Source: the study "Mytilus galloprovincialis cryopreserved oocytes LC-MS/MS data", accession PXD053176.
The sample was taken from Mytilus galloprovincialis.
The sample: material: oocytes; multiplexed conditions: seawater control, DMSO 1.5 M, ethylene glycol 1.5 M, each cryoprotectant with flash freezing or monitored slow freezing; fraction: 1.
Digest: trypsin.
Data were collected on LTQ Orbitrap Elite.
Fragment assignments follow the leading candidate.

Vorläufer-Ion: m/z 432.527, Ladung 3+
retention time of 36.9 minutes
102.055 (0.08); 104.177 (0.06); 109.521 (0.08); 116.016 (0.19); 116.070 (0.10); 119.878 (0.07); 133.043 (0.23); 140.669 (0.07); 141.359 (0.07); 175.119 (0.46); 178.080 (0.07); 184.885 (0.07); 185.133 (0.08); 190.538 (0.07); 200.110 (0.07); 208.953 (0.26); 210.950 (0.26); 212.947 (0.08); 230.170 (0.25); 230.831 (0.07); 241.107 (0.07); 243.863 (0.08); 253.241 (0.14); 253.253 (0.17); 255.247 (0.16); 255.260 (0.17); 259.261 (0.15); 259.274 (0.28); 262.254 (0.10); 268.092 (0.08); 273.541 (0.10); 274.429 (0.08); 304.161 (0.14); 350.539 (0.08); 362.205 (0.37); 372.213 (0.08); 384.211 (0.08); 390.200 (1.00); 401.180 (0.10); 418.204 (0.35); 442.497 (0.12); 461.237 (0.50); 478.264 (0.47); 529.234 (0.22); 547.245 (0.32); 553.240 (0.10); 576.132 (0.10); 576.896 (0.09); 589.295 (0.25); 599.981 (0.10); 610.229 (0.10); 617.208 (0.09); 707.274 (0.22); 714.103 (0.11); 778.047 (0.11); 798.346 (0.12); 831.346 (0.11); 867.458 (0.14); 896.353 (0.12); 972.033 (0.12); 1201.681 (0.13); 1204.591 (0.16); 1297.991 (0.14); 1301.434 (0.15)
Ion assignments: 102.055 E immonium, 133.043 C(cam) immonium, 175.119 y1, 230.170 tag ion, 304.161 y2, 362.205 a1, 390.200 b1, 401.180 y3-NH3, 418.204 y3, 461.237 b2, 529.234 y4-H2O, 547.245 y4, 589.295 b3, 707.274 y5
Candidates:
- (+229.16)-C(+57.02)AQC(+57.02)ENER 0.99
Mods: a TMT 6/10/11-plex tag on the N-terminus, carbamidomethylation on C1 and carbamidomethylation on C4 | Elemental formula: C46[13C]4H83N16[15N]O19S2 | Calculated monoisotopic mass: 1294.5597 Da | Explained intensity: 42%